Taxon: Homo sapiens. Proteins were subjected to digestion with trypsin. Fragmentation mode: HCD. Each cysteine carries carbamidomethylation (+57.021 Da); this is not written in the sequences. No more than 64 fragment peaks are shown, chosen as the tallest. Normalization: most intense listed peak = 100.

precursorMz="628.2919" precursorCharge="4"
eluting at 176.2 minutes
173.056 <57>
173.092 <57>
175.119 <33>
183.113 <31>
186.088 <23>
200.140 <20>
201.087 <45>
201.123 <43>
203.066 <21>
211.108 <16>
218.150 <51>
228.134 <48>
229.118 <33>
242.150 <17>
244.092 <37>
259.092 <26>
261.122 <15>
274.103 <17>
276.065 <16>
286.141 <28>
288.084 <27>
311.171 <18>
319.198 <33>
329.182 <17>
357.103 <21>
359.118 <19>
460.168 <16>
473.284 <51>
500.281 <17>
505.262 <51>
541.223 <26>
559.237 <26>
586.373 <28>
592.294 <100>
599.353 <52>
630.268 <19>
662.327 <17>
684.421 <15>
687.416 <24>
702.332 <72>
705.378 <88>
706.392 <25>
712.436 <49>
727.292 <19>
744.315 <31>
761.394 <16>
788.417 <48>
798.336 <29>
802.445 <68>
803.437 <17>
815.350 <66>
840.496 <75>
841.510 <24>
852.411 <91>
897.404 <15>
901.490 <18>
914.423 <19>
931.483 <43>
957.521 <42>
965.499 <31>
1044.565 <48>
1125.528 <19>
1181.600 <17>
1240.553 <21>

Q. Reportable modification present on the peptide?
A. Yes. Modification(s): oxidation on M18.

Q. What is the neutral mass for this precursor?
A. It is 2509.138 Da, since (m/z − 1.00728) × 4 gives that value.

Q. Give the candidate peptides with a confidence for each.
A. {"AEGSDVANAVLDGADCIM[Oxidation]LSGETAK": 0.99}

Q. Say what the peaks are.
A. 173.056 is DG internal | 173.092 is a2+ | 186.088 is AN internal | 200.140 is y2-H2O+ | 201.087 is b2+ | 201.123 is y2-NH3+ | 203.066 is SD internal | 218.150 is y2+ | 229.118 is LD internal | 244.092 is DGA internal | 274.103 is EGS internal | 276.065 is DC internal | 286.141 is DVA internal | 319.198 is y3+ | 359.118 is DGAD internal | 460.168 is b5+ | 505.262 is y5+ | 541.223 is b6-H2O+ | 559.237 is b6+ | 592.294 is y6+ | 630.268 is b7+ | 705.378 is y7+ | 727.292 is b8-NH3+ | 744.315 is b8+ | 788.417 is y8-CH4SO+ | 815.350 is b9+ | 852.411 is y8+ | 914.423 is b10+ | 965.499 is y9+ | 1125.528 is y10+ | 1240.553 is y11+

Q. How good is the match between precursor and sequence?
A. The calculated m/z comes out at 628.2901, for an error of +2.9 ppm.

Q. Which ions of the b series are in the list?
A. b2, b5, b6, b7, b8, b9 and b10.